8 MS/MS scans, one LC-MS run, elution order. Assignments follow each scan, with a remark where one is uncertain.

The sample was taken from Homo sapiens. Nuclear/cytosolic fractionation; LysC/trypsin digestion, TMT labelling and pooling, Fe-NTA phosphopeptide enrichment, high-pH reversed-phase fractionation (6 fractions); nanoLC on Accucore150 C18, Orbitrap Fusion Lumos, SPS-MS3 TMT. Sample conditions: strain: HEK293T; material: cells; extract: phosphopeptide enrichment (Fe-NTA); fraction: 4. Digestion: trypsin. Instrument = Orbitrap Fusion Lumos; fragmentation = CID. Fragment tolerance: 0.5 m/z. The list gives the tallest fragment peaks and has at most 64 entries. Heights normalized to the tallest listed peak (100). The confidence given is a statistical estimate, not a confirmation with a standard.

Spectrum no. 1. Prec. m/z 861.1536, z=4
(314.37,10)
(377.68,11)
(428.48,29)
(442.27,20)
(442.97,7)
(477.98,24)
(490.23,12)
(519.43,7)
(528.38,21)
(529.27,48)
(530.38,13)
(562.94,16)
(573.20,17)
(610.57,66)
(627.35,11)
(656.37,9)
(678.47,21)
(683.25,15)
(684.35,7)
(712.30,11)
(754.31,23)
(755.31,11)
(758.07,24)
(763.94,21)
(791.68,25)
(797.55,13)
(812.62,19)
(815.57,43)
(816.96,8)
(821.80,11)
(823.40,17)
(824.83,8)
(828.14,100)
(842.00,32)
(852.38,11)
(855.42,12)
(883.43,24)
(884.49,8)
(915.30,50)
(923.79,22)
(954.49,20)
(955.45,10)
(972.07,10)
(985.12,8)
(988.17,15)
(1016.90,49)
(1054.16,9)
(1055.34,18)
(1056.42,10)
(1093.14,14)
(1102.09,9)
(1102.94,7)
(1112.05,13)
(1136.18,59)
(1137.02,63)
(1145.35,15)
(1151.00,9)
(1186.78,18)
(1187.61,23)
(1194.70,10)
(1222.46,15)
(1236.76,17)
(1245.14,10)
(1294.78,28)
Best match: [TMT6plex]-VAEPGAEATSSTGEES[Phospho]GSEHPPAVPMHNK[TMT6plex]
Confidence: 40%
Other possibilities: [TMT6plex]-VAEPGAEATS[Phospho]STGEESGSEHPPAVPMHNK[TMT6plex], 20%; [TMT6plex]-VAEPGAEATSS[Phospho]TGEESGSEHPPAVPMHNK[TMT6plex], 15%; [TMT6plex]-VAEPGAEATSSTGEESGS[Phospho]EHPPAVPMHNK[TMT6plex], 15%
Too few site-determining ions to place the modification firmly.
Matched peaks (top candidate): y3(2+) (314.37), y2 (490.23), b3 (529.27), b3+i (530.38), y9(2+) (610.57), y3 (627.35), b5 (683.25), b5+i (684.35), b6 (754.31), b6+i (755.31), y13(2+) (815.57), b15(2+) (823.40), y5 (855.42), b7 (883.43), b7+i (884.49), y6 or b8 (954.49), y26(3+) (972.07), b20(2+) (1112.05), y19(2+) (1151.00)

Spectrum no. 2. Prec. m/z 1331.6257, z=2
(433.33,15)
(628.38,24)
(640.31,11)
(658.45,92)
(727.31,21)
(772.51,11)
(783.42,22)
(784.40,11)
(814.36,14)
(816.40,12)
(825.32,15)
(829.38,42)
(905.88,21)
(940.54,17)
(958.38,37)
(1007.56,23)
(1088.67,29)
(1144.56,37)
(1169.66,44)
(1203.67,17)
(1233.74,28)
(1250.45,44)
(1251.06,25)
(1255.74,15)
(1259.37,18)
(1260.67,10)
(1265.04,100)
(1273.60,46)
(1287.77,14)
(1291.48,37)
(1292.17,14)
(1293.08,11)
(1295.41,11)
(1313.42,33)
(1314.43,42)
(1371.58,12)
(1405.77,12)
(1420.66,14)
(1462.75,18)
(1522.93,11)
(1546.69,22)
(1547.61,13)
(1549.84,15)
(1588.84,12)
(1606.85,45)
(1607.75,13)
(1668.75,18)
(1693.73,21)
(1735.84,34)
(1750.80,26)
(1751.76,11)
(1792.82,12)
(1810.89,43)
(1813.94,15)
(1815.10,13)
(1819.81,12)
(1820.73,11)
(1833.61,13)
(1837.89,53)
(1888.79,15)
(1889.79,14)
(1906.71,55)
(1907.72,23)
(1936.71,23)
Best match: [TMT6plex]-LSS[Phospho]EVSGSGSGNFGEEGNPQGK[TMT6plex]
Confidence: 50%
Other possibilities: [TMT6plex]-LS[Phospho]SEVSGSGSGNFGEEGNPQGK[TMT6plex], 50%
Too few site-determining ions to place the modification firmly.
Matched peaks (top candidate): y2 (433.33), b4-H3PO4 (628.38), y4-H2O (640.31), y4 (658.45), b5-H3PO4 (727.31), y5 (772.51), b6-H3PO4 (814.36), b5 (825.32), y6 (829.38), y7-H2O (940.54), y7 or b8-H3PO4 (958.38), y9 (1144.56), b12-H3PO4 (1273.60), y10 (1291.48), b12 (1371.58), y11 (1405.77), b13-H3PO4 (1420.66), y12 (1462.75), y13 (1549.84), y14 (1606.85), y14+i (1607.75), y15 (1693.73), b16-H3PO4 (1735.84), y16 (1750.80), y16+i (1751.76), b17-H3PO4 (1792.82), y17-H2O (1819.81), y17-H2O+i (1820.73), b16 (1833.61), y17 (1837.89), b18-H3PO4 (1906.71), b18-H3PO4+i (1907.72), y18 (1936.71)

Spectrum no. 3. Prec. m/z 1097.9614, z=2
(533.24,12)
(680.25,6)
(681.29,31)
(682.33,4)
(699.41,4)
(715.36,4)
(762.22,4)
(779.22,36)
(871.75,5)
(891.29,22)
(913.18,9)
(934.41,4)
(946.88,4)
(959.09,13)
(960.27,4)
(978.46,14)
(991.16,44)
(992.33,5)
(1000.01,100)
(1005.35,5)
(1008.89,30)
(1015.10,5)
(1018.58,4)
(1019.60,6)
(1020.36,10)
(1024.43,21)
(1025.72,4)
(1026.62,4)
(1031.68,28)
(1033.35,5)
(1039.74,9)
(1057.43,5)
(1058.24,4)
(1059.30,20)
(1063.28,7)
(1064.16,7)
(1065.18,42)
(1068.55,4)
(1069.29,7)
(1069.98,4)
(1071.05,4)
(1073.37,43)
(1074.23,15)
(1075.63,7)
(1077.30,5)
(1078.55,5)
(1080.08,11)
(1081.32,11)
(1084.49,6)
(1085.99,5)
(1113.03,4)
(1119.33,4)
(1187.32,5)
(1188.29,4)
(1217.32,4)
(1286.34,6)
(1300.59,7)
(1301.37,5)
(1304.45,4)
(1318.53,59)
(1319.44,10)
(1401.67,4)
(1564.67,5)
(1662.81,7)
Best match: [TMT6plex]-S[Phospho]ANNT[Phospho]PENSPNFPNFR
Confidence: 90%
Matched peaks: y4 (533.24), y5 (680.25), b5-H3PO4 (779.22), y8 (978.46), b7-H3PO4 (1005.35), b8-H3PO4 (1119.33), b8 (1217.32), b9-H2O (1286.34), y11-H2O (1300.59), b9 (1304.45), y11 (1318.53), y11+i (1319.44), y12-H3PO4 (1401.67), b12-H3PO4 (1564.67)

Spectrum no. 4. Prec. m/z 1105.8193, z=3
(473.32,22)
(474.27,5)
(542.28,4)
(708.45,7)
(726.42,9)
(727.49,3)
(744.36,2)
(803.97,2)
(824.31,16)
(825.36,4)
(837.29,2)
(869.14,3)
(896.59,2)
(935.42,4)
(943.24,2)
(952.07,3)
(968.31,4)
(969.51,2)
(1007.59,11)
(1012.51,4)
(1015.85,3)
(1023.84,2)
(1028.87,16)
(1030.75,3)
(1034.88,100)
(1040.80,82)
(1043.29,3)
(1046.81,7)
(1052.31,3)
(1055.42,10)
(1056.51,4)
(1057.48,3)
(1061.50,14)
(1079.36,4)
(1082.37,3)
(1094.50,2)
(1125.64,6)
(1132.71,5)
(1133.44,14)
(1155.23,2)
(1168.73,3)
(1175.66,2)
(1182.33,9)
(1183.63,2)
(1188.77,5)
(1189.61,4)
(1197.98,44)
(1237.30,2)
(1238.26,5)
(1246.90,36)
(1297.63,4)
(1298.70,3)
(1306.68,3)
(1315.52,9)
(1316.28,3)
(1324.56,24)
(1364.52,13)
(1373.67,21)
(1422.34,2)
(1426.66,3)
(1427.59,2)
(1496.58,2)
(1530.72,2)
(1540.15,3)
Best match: [TMT6plex]-TAHNSEADLEES[Phospho]FNEHELEPSS[Phospho]PK[TMT6plex]
Confidence: 90%
Other possibilities: [TMT6plex]-TAHNSEADLEES[Phospho]FNEHELEPS[Phospho]SPK[TMT6plex], 5%
Too few site-determining ions to place the modification firmly.
Matched peaks (top candidate): y2 (473.32), y2+i (474.27), y3-H3PO4 (542.28), y5-H3PO4 (726.42), y5 (824.31), y5+i (825.36), y13-H3PO4(2+) (896.59), y6-H2O (935.42), b15-H3PO4(2+) (943.24), b8 (1055.42), b8+i (1056.51), b17(2+) (1125.64), b18-H3PO4(2+) (1133.44), b18(2+) (1182.33), b19-H3PO4(2+) (1197.98), b19(2+) (1246.90), b10 (1297.63), b10+i (1298.70), y9-NH3 (1315.52), b11 (1426.66), b11+i (1427.59)

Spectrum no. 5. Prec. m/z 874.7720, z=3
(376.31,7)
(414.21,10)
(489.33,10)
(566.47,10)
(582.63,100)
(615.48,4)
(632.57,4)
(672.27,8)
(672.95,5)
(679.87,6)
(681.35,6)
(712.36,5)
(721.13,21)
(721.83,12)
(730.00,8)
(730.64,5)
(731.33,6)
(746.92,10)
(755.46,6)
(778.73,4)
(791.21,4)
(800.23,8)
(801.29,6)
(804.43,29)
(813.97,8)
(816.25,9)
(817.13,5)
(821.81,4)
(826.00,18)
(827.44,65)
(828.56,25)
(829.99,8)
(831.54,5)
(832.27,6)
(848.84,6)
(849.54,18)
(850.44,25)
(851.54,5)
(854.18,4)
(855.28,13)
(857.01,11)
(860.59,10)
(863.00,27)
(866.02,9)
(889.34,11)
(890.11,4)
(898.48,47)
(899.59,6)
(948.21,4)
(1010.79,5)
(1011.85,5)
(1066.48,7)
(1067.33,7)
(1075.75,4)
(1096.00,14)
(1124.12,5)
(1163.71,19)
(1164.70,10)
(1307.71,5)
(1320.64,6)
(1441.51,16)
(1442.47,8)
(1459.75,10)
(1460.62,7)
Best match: [TMT6plex]-RESESES[Phospho]DETPPAAPQLIK[TMT6plex]
Confidence: 80%
Other possibilities: [TMT6plex]-RESESESDET[Phospho]PPAAPQLIK[TMT6plex], 5%; [TMT6plex]-RESES[Phospho]ESDETPPAAPQLIK[TMT6plex], 5%
Too few site-determining ions to place the modification firmly.
Matched peaks (top candidate): y1 (376.31), y5(2+) (414.21), y2 (489.33), b8-H3PO4(2+) (566.47), y9(2+) (582.63), b9(2+) (679.87), b10-H3PO4(2+) (681.35), b11-H3PO4(2+) (730.00), b4 (731.33), b13-H3PO4(2+) (813.97), y5 or b12(2+) (827.44), b14-H3PO4(2+) (849.54), b13(2+) (863.00), b14-H2O(2+) (889.34), y6 or b14(2+) (898.48), y8 (1066.48), b18(2+) (1124.12), y9 (1163.71), y9+i (1164.70), b10-H2O (1441.51), b10-H2O+i (1442.47), b10 (1459.75), b10+i (1460.62)

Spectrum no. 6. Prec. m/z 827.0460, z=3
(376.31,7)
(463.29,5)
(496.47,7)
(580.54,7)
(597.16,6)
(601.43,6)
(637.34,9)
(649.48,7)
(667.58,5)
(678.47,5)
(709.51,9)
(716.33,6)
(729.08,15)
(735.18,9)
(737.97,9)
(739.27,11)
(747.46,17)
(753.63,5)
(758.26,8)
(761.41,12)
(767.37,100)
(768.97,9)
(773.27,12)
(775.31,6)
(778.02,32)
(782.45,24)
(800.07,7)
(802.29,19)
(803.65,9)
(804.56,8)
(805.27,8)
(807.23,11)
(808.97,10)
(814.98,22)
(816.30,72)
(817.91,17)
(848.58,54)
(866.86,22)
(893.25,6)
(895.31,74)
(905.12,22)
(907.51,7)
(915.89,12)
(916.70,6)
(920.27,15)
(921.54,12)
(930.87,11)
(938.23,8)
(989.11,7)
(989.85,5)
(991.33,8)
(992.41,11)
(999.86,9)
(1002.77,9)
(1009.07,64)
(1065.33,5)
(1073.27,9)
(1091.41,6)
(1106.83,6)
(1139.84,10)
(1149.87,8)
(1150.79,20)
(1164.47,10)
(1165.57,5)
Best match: [TMT6plex]-ELFQTPGPSEESM[Oxidation]T[Phospho]DEK[TMT6plex]
Confidence: 45%
Other possibilities: [TMT6plex]-ELFQTPGPSEES[Phospho]M[Oxidation]TDEK[TMT6plex], 25%; [TMT6plex]-ELFQTPGPS[Phospho]EESM[Oxidation]TDEK[TMT6plex], 15%
Too few site-determining ions to place the modification firmly.
Matched peaks (top candidate): y1 (376.31), b3-H2O (601.43), b10-H2O(2+) (649.48), y10(2+) (739.27), b4 (747.46), y12-H3PO4(2+) or y11(2+) (767.37), y12(2+) (816.30), y13-H3PO4(2+) (817.91), b5 (848.58), y13(2+) (866.86), b14-H2O(2+) (921.54), y14(2+) or b14(2+) (930.87), y7 (1164.47), y7+i (1165.57)

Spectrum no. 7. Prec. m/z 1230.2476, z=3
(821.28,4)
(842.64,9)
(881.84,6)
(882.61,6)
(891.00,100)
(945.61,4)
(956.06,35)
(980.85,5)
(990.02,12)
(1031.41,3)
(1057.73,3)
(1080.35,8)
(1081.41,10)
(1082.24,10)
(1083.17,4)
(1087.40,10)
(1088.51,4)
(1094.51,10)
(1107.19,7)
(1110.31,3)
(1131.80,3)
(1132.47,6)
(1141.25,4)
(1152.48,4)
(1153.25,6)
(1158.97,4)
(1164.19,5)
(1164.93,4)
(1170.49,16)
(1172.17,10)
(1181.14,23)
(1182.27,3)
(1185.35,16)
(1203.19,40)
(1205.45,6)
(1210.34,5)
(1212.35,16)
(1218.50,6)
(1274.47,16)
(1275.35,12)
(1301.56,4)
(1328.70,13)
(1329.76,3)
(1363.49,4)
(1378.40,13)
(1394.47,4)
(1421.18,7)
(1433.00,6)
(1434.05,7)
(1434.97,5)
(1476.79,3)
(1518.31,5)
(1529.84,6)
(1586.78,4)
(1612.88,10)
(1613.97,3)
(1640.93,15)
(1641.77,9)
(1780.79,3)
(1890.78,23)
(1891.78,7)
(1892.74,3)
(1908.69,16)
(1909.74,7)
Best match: [TMT6plex]-APVSSTESVIQSNT[Phospho]PTPPPSQPLNETAEEESR
Confidence: 65%
Other possibilities: [TMT6plex]-APVSSTESVIQSNTPT[Phospho]PPPSQPLNETAEEESR, 20%
Too few site-determining ions to place the modification firmly.
Matched peaks (top candidate): y7 (821.28), y15(2+) (842.64), y16(2+) (891.00), y18(2+) (990.02), y19-H3PO4(2+) (1031.41), y19(2+) (1080.35), b9 (1087.40), b21-H3PO4(2+) (1158.97), y21(2+) (1181.14), y11 (1274.47), y11+i (1275.35), y23(2+) (1301.56), b11 (1328.70), b11+i (1329.76), y25(2+) (1394.47), b13 (1529.84), y14 (1586.78), b14-H3PO4 (1612.88), b14-H3PO4+i (1613.97), b29-H2O(2+) (1640.93), y16 (1780.79), b16-H2O (1890.78), b16 (1908.69), b16+i (1909.74)

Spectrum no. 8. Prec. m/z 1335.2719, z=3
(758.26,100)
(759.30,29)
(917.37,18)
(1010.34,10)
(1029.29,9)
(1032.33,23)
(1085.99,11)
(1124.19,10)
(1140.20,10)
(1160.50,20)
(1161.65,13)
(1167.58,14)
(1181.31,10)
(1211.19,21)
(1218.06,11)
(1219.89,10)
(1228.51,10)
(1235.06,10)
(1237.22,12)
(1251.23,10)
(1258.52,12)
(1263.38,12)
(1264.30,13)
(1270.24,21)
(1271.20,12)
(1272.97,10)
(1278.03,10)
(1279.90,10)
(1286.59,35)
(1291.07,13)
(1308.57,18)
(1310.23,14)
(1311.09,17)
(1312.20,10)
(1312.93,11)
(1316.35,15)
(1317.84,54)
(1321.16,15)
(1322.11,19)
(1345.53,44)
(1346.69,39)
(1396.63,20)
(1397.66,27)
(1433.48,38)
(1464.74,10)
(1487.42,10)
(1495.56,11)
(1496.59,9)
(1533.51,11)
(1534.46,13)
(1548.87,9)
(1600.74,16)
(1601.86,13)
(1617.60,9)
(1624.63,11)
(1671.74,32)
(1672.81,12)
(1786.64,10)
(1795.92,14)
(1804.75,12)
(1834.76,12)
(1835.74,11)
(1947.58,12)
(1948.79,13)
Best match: [TMT6plex]-GQPGNAYDGAGQPSAAYLSMSQGAVANANST[Phospho]PPPYER
Confidence: 65%
Other possibilities: [TMT6plex]-GQPGNAYDGAGQPSAAYLSMSQGAVANANS[Phospho]TPPPYER, 25%
Too few site-determining ions to place the modification firmly.
Matched peaks (top candidate): y6 (758.26), y6+i (759.30), b7 (917.37), b8 (1032.33), b10 (1160.50), b10+i (1161.65), y25-H2O(2+) (1321.16), b12 (1345.53), b12+i (1346.69), y12 (1396.63), y13 (1495.56), y13+i (1496.59), b15 (1600.74), b15+i (1601.86), b16 (1671.74), b16+i (1672.81), b17 (1834.76), b17+i (1835.74)